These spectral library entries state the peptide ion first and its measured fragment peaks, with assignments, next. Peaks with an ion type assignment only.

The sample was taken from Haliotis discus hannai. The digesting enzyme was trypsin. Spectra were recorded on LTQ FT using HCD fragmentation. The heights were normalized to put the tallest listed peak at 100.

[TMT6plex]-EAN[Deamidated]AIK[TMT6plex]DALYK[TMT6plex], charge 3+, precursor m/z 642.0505
136.076[16] imm Y, 230.170[100] tag ion, 331.217[10] a1, 359.212[15] b1, 376.275[57] y1, 539.338[21] y2, 545.276[37] b3, 601.344[29] b7 2+, 616.313[14] b4, 636.862[8] b8 2+
690.435[15] y8 2+, 693.406[8] b9 2+, 723.459[23] y4, 729.400[9] b5
Reliability: 98%

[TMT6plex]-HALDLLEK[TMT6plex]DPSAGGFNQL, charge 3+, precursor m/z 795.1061
120.081[52] imm F, 230.170[89] tag ion, 242.149[26] y2-H2O, 243.108[14] int. NQ, 243.134[20] y2-NH3, 262.118[12] int. FN, 333.692[28] b4 2+, 339.234[9] a1, 367.229[31] b1, 390.234[8] b5 2+
438.265[28] b2, 473.292[10] int. K[TMT6plex]D, 551.350[16] b3, 602.334[12] int. EK[TMT6plex]D, 666.376[69] b4, 689.925[17] b8 2+, 747.438[100] b9 2+, 779.460[26] b5, 830.475[10] b11-H2O 2+, 839.484[10] b11 2+
892.542[11] b6, 903.509[9] b13 2+, 932.020[16] b14 2+, 1021.588[9] b7
Reliability: 99%